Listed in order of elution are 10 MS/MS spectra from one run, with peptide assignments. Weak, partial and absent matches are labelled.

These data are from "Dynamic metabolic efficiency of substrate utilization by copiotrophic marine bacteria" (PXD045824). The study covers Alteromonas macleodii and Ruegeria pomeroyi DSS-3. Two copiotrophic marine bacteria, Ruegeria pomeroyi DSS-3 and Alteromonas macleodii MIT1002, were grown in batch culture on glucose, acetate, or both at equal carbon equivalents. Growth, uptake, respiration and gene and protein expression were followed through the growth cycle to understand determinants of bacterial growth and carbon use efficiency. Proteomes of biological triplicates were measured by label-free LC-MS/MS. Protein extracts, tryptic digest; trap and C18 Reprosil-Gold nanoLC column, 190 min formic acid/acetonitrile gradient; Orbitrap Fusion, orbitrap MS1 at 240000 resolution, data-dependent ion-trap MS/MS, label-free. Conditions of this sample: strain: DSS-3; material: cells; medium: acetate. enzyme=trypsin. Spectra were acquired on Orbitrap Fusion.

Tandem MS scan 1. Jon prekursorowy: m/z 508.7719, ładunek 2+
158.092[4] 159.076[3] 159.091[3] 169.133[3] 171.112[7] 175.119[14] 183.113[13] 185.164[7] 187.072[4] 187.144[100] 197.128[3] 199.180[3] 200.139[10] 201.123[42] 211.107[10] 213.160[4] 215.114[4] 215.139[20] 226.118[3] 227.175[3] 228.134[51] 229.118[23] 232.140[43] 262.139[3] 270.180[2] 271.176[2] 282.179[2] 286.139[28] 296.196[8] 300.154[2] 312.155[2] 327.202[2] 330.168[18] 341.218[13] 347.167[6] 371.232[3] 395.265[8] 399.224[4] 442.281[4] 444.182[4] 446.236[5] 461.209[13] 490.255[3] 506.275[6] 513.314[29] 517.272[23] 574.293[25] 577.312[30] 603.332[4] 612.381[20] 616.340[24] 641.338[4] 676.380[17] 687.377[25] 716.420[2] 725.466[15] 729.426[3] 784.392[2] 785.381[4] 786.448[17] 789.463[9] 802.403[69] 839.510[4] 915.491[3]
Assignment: TLDLLNDGR (0.99)
Mods: none; Elemental formula: C42H73N13O16; Precursor mass error: -0.6 ppm; Precursor neutral mass: 1015.529 Da; Residues the ladder does not order: none
Annotation: 158.092 y1-NH3+, 175.119 y1+, 187.144 a2+, 197.128 b2-H2O+, 199.180 int LL-CO, 200.139 int LN-CO, 215.114 y2-NH3+, 215.139 b2+, 227.175 int LL, 228.134 int LN, 232.140 y2+, 312.155 b3-H2O+, 330.168 b3+, 341.218 int LLN, 347.167 y3+, 444.182 y4-NH3+, 461.209 y4+, 574.293 y5+, 687.377 y6+, 784.392 y7-H2O+, 785.381 y7-NH3+, 802.403 y7+, 915.491 y8+
Probable second peptide in the scan: DLGLVAVDRG (2+, m/z 507.78): 229.118 b2+, 286.139 b3+, 399.224 b4+, 446.236 y4+, 517.272 y5+, 616.340 y6+, 729.426 y7+, 786.448 y8+

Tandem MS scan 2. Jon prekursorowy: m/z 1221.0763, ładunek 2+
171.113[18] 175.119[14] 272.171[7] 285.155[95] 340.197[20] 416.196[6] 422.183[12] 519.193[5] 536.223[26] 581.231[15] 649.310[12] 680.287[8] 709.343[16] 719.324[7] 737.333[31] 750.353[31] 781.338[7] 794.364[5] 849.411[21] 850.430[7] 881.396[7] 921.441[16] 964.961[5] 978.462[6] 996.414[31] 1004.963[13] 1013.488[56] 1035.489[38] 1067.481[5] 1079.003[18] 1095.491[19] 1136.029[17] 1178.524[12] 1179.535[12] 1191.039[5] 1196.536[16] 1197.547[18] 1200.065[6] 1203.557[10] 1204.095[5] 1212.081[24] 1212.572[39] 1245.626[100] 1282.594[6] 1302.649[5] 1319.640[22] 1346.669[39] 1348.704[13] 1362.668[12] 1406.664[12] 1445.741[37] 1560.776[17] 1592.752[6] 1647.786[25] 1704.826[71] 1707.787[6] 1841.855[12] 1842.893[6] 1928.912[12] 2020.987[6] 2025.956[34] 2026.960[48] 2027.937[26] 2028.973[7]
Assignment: AVNMPSHGSDVTPIGEVTLNSC(+57.02)R (0.99)
Mods: carbamidomethylation on C22; Elemental formula: C100H165N31O36S2; Precursor mass error: -3.9 ppm; Precursor neutral mass: 2440.138 Da; Residues the ladder does not order: A1-V2, P13-I14, S21-C22
Annotation: 171.113 b2+, 175.119 y1+, 285.155 b3+, 416.196 b4+, 422.183 y3+, 519.193 y4-NH3+, 536.223 y4+, 581.231 int PSHGSD, 649.310 y5+, 709.343 a7+, 719.324 b7-H2O+, 737.333 b7+, 750.353 y6+, 794.364 b8+, 849.411 y7+, 881.396 b9+, 921.441 y17++, 964.961 y18++, 978.462 y8+, 996.414 b10+, 1004.963 y19-NH3++, 1013.488 y19++, 1035.489 y9+, 1079.003 y20++, 1095.491 b11+, 1136.029 y21++, 1178.524 b12-H2O+, 1179.535 b12-H2O+ M+1, 1196.536 b12+, 1197.547 b12+ M+1, 1212.081 prec-H2O++, 1212.572 prec-NH3++, 1245.626 y11+, 1346.669 y12+, 1406.664 b14+, 1445.741 y13+, 1560.776 y14+, 1592.752 b16+, 1647.786 y15+, 1704.826 y16+, 1841.855 y17+, 1928.912 y18+, 2025.956 y19+, 2026.960 y19+ M+1

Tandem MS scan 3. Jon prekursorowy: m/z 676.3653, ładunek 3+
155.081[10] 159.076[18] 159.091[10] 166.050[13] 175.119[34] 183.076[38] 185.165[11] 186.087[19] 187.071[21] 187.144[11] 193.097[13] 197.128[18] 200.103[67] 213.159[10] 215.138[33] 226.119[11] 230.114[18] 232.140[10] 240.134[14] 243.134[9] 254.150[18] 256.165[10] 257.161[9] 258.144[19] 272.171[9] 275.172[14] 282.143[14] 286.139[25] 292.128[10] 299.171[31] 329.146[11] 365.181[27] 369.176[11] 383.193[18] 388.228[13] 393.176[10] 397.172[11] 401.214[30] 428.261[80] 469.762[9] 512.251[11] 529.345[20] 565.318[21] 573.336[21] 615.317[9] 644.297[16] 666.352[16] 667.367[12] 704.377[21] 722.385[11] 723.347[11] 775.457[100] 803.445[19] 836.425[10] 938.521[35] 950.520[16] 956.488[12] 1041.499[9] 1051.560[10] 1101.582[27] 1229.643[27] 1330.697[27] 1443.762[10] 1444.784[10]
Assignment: AQEGVVLTGAYYPLHPVGR (0.90)
Mods: none; Elemental formula: C93H143N25O26; Precursor mass error: +5.2 ppm; Precursor neutral mass: 2026.074 Da; Residues the ladder does not order: A1-Q2, G4-V6, G9-A10, P13-L14, P16-V17
Annotation: 159.076 int TG, 175.119 y1+, 183.076 b2-NH3+, 185.165 int VL-CO, 187.071 int EG, 187.144 int LT-CO, 197.128 int PV, 200.103 b2+, 213.159 int VL, 215.138 int LT, 230.114 int TGA, 232.140 y2+, 254.150 int PVG, 256.165 int GVV, 286.139 int EGV, 292.128 int GAY, 329.146 b3+, 388.228 y7++, 393.176 int TGAY, 428.261 y4+, 469.762 y8++, 565.318 y5+, 615.317 y11++, 722.385 y13++, 775.457 y7+, 938.521 y8+, 1101.582 y9+, 1229.643 y11+, 1330.697 y12+, 1443.762 y13+
Probable second peptide in the scan: QGLTFVMGAAVQK (2+, m/z 675.37): 186.087 b2+, 275.172 y2+, 299.171 b3+, 573.336 y6+, 704.377 y7+, 803.445 y8+, 1051.560 y10+

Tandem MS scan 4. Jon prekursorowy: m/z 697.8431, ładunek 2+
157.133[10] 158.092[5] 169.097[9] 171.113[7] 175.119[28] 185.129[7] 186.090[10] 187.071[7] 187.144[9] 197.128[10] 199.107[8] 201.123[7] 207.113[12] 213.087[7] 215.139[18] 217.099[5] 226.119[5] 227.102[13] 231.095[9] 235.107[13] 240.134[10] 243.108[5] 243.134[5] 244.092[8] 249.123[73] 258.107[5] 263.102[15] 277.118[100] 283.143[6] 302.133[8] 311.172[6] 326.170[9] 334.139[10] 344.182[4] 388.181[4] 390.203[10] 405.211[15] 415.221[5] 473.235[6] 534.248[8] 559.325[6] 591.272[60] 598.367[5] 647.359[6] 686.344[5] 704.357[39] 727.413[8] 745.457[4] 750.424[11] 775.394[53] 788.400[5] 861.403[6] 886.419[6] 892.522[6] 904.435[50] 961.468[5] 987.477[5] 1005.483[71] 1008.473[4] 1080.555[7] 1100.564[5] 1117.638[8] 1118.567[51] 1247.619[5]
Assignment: FELTEALGETER (0.99)
Mods: none; Elemental formula: C60H95N15O23; Precursor mass error: -0.6 ppm; Precursor neutral mass: 1393.672 Da; Residues the ladder does not order: T10-E11
Annotation: 157.133 int AL-CO, 158.092 y1-NH3+, 171.113 int LG, 175.119 y1+, 185.129 int AL, 187.071 int GE, 187.144 int LT-CO, 197.128 int LT-H2O, 213.087 int TE-H2O, 215.139 int LT, 231.095 int TE, 243.134 int EL, 249.123 a2+, 277.118 b2+, 302.133 int TEA, 326.170 int ELT-H2O, 344.182 int ELT, 388.181 y3-NH3+, 390.203 b3+, 405.211 y3+, 415.221 int LTEA, 473.235 b4-H2O+, 534.248 y4+, 591.272 y5+, 686.344 y6-H2O+, 704.357 y6+, 775.394 y7+, 886.419 y8-H2O+, 904.435 y8+, 987.477 y9-H2O+, 1005.483 y9+, 1100.564 y10-H2O+, 1118.567 y10+, 1247.619 y11+

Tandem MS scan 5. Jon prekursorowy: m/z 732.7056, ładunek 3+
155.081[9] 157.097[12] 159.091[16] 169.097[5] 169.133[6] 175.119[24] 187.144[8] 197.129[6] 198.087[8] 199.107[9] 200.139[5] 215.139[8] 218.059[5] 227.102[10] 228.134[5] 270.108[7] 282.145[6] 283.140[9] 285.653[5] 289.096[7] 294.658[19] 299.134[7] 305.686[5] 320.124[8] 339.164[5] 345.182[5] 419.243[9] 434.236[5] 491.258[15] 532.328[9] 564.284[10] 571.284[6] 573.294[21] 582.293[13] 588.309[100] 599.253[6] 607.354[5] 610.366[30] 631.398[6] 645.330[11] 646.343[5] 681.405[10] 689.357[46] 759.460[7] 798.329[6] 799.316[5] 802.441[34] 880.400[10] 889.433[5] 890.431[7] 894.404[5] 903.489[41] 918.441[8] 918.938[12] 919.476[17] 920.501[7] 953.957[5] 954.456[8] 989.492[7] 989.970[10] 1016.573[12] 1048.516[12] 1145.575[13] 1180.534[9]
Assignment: GVSGPPSPSNWNLTLTPGTASR (0.99)
Mods: none; Elemental formula: C95H150N28O32; Precursor mass error: -1.0 ppm; Precursor neutral mass: 2195.095 Da; Residues the ladder does not order: G1-V2, S3-S7, P8-N12, T19-S21
Annotation: 155.081 int GP, 157.097 b2+, 159.091 immonium W, 175.119 y1+, 187.144 int LT-CO, 197.129 int LT-H2O, 199.107 int TP, 200.139 int NL-CO, 215.139 int LT, 228.134 int NL, 282.145 int PPS, 283.140 b4-H2O+, 285.653 y6-H2O++, 294.658 y6++, 299.134 int PSN, 339.164 int SGPP, 345.182 y7++, 434.236 y4+, 491.258 y5+, 571.284 y6-NH3+, 582.293 b7+, 588.309 y6+, 599.253 int PSNWN, 689.357 y7+, 802.441 y8+, 903.489 y9+, 1016.573 y10+, 1180.534 b12+
Probable second peptide in the scan: FGDPEC(+57.02)QVLMLR (2+, m/z 732.85): 320.124 b3+, 419.243 y3+, 532.328 y4+, 631.398 y5+, 1145.575 y9+

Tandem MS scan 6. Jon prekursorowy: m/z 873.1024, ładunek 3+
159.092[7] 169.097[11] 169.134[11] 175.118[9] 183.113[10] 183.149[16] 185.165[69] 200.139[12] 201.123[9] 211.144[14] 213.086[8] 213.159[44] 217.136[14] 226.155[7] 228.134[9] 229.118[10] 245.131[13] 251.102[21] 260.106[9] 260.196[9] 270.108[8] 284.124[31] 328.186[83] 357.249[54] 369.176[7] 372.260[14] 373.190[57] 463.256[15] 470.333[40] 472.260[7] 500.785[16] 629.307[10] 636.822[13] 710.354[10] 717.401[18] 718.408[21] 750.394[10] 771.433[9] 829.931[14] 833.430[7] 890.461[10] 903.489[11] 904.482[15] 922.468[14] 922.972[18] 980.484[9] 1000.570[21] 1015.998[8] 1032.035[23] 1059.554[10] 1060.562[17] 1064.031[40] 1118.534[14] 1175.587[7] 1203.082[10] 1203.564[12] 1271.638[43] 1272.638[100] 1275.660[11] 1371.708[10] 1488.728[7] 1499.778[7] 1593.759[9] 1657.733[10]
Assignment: LVDYPADWGTPGADRM(+15.99)TGLDLPIK (0.90)
Mods: oxidation on M16; Elemental formula: C117H181N29O37S; Precursor mass error: -1.5 ppm; Precursor neutral mass: 2616.285 Da; Residues the ladder does not order: L1-V2, P5-D7, W8-T10, P11-D20, I23-K24
Annotation: 159.092 immonium W, 185.165 a2+, 213.159 b2+, 260.196 y2+, 284.124 int PAD, 328.186 b3+, 357.249 y3+, 470.333 y4+, 750.394 y14++, 922.468 y17++, 922.972 y17++ M+1, 1032.035 y20-CH4SO++, 1064.031 y20++, 1203.082 y22++, 1499.778 y14+

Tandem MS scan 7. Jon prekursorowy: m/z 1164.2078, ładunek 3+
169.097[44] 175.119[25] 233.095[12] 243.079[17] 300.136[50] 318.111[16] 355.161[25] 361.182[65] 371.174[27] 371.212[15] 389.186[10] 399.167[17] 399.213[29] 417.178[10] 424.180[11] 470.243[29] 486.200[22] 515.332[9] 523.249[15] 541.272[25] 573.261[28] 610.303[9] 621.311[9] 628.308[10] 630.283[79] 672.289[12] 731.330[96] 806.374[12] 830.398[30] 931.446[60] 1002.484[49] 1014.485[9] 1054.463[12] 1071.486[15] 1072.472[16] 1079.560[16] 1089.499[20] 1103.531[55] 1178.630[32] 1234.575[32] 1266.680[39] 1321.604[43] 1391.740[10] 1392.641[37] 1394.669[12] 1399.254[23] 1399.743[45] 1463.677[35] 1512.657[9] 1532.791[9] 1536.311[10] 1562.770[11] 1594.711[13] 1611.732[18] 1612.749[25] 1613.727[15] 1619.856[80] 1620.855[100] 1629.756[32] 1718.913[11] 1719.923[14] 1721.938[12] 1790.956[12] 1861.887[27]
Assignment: ATLTGNLC(+57.02)NGSPAADSVPAMVAASMTATVTGPDGER (0.90)
Mods: carbamidomethylation on C8; Elemental formula: C142H236N42O54S3; Precursor mass error: -4.5 ppm; Precursor neutral mass: 3489.602 Da; Residues the ladder does not order: A1-S11, P12-V17, P18-V21, T26-A27, P32-D33, G34-E35
Annotation: 169.097 int PA, 175.119 y1+, 233.095 int MT, 300.136 int PAM, 355.161 int PAAD, 361.182 y3+, 470.243 int PAMVA, 573.261 y5+, 630.283 y6+, 731.330 y7+, 830.398 y8+, 931.446 y9+, 1071.486 b11-H2O+, 1072.472 b11-NH3+, 1089.499 b11+, 1103.531 y11+, 1234.575 y12+, 1321.604 y13+, 1392.641 y14+, 1463.677 y15+, 1594.711 y33-NH3++, 1611.732 b17-H2O+, 1612.749 b17-H2O+ M+1, 1629.756 b17+, 1861.887 y19+
Probable second peptide in the scan: EMGVSSVPTFIVANQHAVPGAQPPELWEQVIR (3+, m/z 1162.93): 318.111 b3+, 417.178 b4+, 515.332 y4+, 1266.680 y10+, 1619.856 y14+, 1718.913 y15+

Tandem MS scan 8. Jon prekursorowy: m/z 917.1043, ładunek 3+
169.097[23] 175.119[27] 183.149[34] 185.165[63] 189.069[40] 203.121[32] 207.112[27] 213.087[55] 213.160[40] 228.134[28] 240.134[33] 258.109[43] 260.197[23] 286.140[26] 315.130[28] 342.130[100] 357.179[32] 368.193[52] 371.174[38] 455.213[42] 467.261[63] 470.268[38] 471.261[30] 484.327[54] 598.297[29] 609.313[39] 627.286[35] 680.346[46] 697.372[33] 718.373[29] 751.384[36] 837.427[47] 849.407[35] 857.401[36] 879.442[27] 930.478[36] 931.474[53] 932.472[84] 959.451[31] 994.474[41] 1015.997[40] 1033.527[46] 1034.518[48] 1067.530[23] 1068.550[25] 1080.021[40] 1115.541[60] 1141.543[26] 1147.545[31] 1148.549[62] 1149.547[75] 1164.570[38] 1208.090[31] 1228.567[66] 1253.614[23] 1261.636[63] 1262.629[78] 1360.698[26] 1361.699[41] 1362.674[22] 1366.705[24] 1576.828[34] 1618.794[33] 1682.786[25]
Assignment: VMPAAQVC(+57.02)PLPDEISFDQAAAMM(+15.99)LK (0.50); alternatively VMPAAQVC(+57.02)PLPDEISFDQAAAM(+15.99)MLK (0.50)
The doubt is over which residue is modified.
Precursor neutral mass: 2748.291 Da
Annotation (best match): 203.121 a2+, 240.134 int PAA, 260.197 y2+, 315.130 int DQA, 342.130 int PDE, 368.193 int PAAQ, 371.174 int C(+57.02)PL, 455.213 int LPDE, 467.261 int PAAQV, 598.297 b6+, 609.313 y5+, 680.346 y6+, 697.372 b7+, 751.384 y7+, 857.401 b8+, 879.442 y8+, 994.474 y9+, 1067.530 b10+, 1141.543 y10+, 1147.545 b11-NH3+, 1164.570 b11+, 1228.567 y11+, 1682.786 y15+

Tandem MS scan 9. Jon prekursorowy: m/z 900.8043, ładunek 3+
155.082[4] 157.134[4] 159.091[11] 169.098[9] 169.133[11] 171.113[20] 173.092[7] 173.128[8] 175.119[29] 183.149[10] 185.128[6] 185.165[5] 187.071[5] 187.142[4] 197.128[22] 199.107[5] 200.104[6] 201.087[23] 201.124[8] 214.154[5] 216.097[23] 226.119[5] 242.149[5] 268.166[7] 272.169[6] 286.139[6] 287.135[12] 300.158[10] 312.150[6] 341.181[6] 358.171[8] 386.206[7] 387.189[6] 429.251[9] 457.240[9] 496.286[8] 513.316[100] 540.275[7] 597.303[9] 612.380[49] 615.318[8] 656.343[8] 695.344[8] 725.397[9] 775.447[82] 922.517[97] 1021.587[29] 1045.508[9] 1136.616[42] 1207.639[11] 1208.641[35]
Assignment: AVSGAATGPLFGTYSLADVFYVPVAAR (0.90)
Mods: none; Elemental formula: C126H190N30O36; Precursor mass error: -1.8 ppm; Precursor neutral mass: 2699.391 Da; Residues the ladder does not order: A1-V2, S3-A5, T7-G8, P9-L16, P23-A26
Annotation: 155.082 int GP, 157.134 int LA-CO, 169.133 int VP-CO, 171.113 b2+, 173.092 int AT, 173.128 int SL-CO, 175.119 y1+, 185.128 int LA, 187.071 int AD, 197.128 int VP, 200.104 int GAA, 201.124 int SL, 216.097 int SGA, 242.149 int VAA, 268.166 int GPL, 286.139 int ADV, 287.135 int SGAA, 300.158 int LAD, 386.206 b5+, 387.189 int SLAD, 457.240 b6+, 496.286 y5-NH3+, 513.316 y5+, 540.275 b7-H2O+, 597.303 b8-H2O+, 612.380 y6+, 615.318 b8+, 775.447 y7+, 922.517 y8+, 1021.587 y9+, 1136.616 y10+, 1207.639 y11+

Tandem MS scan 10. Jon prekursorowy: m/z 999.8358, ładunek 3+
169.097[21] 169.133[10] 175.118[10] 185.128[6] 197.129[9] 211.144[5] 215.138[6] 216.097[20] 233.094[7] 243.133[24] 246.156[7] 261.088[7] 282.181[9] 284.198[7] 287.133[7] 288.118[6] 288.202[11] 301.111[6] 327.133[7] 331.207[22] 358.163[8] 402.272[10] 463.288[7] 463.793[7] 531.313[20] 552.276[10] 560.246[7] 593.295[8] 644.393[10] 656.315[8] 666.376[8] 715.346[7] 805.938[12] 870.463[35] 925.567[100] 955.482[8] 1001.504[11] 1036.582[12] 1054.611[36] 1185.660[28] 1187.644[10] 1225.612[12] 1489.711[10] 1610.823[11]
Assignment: LEDQGIEGLGNVYYNFMEPALIEAALK (0.90)
Mods: none; Elemental formula: C136H209N31O43S; Precursor mass error: +0.5 ppm; Precursor neutral mass: 2996.486 Da; Residues the ladder does not order: L1-E2, Q4-I6, E7-L9, G10-V12, Y13-F16, P19-L21, A24-K27
Annotation: 169.097 int PA, 185.128 int AL, 215.138 a2+, 233.094 int ME-CO, 243.133 b2+, 261.088 int ME, 282.181 int PAL, 301.111 int DQG, 327.133 int YY, 358.163 b3+, 402.272 y4+, 463.288 y9++, 463.793 y9++ M+1, 531.313 y5+, 644.393 y6+, 656.315 b6+, 925.567 y9+, 955.482 b9+, 1054.611 y10+, 1185.660 y11+, 1225.612 b12+